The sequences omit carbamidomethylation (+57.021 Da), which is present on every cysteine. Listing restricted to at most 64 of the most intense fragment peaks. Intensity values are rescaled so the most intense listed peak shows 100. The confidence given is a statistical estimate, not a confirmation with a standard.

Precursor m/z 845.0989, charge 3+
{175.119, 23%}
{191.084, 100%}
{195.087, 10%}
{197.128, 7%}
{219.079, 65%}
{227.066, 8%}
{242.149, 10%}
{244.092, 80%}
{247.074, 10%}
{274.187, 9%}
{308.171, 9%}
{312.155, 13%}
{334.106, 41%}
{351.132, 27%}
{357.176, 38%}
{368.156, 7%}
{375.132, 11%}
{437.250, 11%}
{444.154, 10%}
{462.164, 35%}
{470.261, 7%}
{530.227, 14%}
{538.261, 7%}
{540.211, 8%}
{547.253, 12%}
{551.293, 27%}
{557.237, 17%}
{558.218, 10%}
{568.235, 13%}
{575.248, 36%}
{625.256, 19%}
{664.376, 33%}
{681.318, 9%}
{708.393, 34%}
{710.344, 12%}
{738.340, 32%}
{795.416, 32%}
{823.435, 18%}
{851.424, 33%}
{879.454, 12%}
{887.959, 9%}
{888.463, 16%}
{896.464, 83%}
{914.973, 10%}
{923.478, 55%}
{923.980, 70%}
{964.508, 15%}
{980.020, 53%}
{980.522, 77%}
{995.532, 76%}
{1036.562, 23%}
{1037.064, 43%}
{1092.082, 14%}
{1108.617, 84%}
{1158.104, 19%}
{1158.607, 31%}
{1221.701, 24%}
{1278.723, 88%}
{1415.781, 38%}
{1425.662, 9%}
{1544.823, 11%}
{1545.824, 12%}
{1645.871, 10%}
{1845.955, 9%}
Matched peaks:
175.119 → y1 +R
274.187 → y2 +V
437.250 → y3 +Y
551.293 → y4 +N
664.376 → y5 +L
795.416 → y6 +M
896.464 → y7 +T
995.532 → y8 +V
1108.617 → y9 +I
1221.701 → y10 +I
1278.723 → y11 +G
1415.781 → y12 +H
708.393 → y12^2
1544.823 → y13 +E
1645.871 → y14 +T
823.435 → y14^2
887.959 → y15^2 +E
1845.955 → y16 +A
923.478 → y16^2
980.020 → y17^2 +I
1036.562 → y18^2 +L
1158.104 → y20^2 +DQ
219.079 → b2 +SM
334.106 → b3 +D
462.164 → b4 +Q
575.248 → b5 +L
1425.662 → b13
914.973 → y16-NH3^2
1092.082 → y19-NH3^2
444.154 → b4-H2O
557.237 → b5-H2O
558.218 → b5-NH3
191.084 → a2
547.253 → a5
195.087 → int HG
242.149 → int QL
244.092 → int DQ
247.074 → int MD
308.171 → int HGI
357.176 → int DQL
368.156 → int TEH
375.132 → int MDQ
470.261 → int DQLI
888.463 → y15^2 iso1
923.980 → y16^2 iso1
980.522 → y17^2 iso1
1037.064 → y18^2 iso1
1158.607 → y20^2 iso1
1545.824 → y13 iso1
Peptide matches:
1) SMDQLIAETEHGIIVTMLNYVR | 0.99
PTMs: none | Molecular formula: C110H181N29O35S2 | Monoisotopic mass: 2532.2716 Da | Precursor error: +1.3 ppm | Explained intensity: 87% | Bonds covered: 20 of 21 | Order not shown by the fragments: S1-M2

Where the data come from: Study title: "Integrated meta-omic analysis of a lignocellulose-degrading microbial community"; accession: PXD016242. Proteins were cut into peptides with trypsin. The measurements used Q Exactive as the mass spectrometer and HCD for fragmentation.